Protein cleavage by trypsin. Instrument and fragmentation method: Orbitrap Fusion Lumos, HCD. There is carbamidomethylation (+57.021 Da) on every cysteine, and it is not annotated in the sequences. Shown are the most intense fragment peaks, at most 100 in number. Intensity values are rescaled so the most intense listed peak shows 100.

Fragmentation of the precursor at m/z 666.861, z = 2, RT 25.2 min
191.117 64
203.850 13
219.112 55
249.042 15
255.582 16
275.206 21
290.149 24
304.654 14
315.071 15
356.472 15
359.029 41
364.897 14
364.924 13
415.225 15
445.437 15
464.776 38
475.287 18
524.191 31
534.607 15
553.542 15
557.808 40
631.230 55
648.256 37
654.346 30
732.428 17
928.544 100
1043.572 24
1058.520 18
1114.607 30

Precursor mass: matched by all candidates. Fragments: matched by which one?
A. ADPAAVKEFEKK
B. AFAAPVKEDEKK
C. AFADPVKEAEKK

C: AFADPVKEAEKK. Matching b and y ions: 2 for A, 7 for B and 11 for C.

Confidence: near certain
Fragment assignments: 275.206 y2, 475.287 y4, 732.428 y6, 928.544 y8, 464.776 y8(2+), 1043.572 y9, 1114.607 y10, 557.808 y10(2+), 219.112 b2, 290.149 b3, 1058.520 b10, 191.117 a2, 654.346 int PVKEAE